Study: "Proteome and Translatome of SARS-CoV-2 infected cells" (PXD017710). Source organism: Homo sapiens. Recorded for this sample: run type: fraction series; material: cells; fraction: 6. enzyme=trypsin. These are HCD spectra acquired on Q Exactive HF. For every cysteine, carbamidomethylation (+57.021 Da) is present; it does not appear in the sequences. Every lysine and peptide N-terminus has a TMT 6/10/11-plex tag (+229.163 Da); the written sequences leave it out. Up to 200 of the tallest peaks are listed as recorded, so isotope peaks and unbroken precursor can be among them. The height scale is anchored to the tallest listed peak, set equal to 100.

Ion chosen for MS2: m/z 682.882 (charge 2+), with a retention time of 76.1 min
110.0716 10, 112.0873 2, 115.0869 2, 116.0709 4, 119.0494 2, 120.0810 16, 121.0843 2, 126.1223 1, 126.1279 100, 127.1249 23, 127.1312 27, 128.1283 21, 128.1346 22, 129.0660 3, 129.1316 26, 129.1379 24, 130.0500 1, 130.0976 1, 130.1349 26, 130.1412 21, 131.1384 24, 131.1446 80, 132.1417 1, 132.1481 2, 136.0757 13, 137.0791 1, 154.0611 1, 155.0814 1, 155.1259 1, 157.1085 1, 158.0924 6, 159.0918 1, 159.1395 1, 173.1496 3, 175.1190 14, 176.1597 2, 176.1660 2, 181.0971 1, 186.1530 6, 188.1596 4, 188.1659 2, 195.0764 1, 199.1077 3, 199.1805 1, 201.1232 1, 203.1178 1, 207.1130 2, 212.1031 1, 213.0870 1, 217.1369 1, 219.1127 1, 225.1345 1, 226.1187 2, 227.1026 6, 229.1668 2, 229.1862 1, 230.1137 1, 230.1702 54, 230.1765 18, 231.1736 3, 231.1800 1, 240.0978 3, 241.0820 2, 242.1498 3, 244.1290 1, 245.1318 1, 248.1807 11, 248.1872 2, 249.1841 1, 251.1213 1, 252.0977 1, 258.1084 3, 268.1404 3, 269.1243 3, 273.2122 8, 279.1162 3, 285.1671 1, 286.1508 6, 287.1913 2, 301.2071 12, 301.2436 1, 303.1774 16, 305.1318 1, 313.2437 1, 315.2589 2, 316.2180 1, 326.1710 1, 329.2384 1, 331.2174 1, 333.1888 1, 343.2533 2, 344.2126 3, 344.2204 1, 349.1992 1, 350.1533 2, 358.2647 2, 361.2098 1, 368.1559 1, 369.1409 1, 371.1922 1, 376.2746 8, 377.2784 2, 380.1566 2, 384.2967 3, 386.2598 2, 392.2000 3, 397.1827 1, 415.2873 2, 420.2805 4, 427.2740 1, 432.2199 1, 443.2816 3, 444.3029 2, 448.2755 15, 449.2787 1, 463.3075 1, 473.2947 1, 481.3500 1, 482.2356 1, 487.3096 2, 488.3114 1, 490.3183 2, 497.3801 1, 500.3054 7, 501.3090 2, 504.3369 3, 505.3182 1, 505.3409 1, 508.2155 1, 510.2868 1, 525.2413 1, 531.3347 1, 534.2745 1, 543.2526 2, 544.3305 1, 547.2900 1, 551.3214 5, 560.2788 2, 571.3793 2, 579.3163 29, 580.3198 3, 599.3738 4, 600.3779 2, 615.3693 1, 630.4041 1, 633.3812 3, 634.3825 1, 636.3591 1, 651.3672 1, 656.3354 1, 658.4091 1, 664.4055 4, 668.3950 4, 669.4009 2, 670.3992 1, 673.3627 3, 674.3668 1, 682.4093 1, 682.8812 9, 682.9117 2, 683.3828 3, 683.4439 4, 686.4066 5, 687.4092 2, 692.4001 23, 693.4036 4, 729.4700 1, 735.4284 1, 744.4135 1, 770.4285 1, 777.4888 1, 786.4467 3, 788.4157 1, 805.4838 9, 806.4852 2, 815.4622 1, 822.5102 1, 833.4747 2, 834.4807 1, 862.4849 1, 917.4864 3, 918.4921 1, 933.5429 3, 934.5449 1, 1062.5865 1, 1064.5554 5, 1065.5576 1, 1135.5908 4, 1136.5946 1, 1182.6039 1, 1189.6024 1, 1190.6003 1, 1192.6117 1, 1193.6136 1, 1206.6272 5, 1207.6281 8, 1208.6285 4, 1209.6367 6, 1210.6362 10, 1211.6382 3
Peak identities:
175.1190 → y1
303.1774 → y2
432.2199 → y3
560.2788 → y4
673.3627 → y5
786.4467 → y6
917.4864 → y7
1064.5554 → y8
301.2071 → b1
448.2755 → b2
579.3163 → b3
692.4001 → b4
805.4838 → b5
933.5429 → b6
1062.5865 → b7
157.1085 → y1-H2O
158.0924 → y1-NH3
285.1671 → y2-H2O
286.1508 → y2-NH3
543.2526 → y4-NH3
656.3354 → y5-NH3
273.2122 → a1
420.2805 → a2
551.3214 → a3
664.4055 → a4
777.4888 → a5
682.8812 → precursor(2+)
371.1922 → int(IQE)
392.2000 → int(FMI)
112.0873 → Imm-R-NH3
120.0810 → Imm-F
230.1702 → whole tag
126.1223 → reporter ion
126.1279 → reporter ion
127.1249 → reporter ion
127.1312 → reporter ion
128.1283 → reporter ion
128.1346 → reporter ion
129.1316 → reporter ion
129.1379 → reporter ion
130.1349 → reporter ion
130.1412 → reporter ion
131.1384 → reporter ion
131.1446 → reporter ion
121.0843 → Imm-F M+1
132.1417 → reporter ion M+1
132.1481 → reporter ion M+1
231.1736 → whole tag M+1
449.2787 → b2 M+1
580.3198 → b3 M+1
674.3668 → y5 M+1
683.3828 → precursor(2+) M+1
693.4036 → b4 M+1
806.4852 → b5 M+1
918.4921 → y7 M+1
934.5449 → b6 M+1
1065.5576 → y8 M+1
Rank 1: AFMIIQEQR
Est. probability: 99%
Mods: only the fixed ones
Monoisotopic mass: 1363.7485 Da
Share of listed intensity explained: 68%
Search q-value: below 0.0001
Organism: Homo sapiens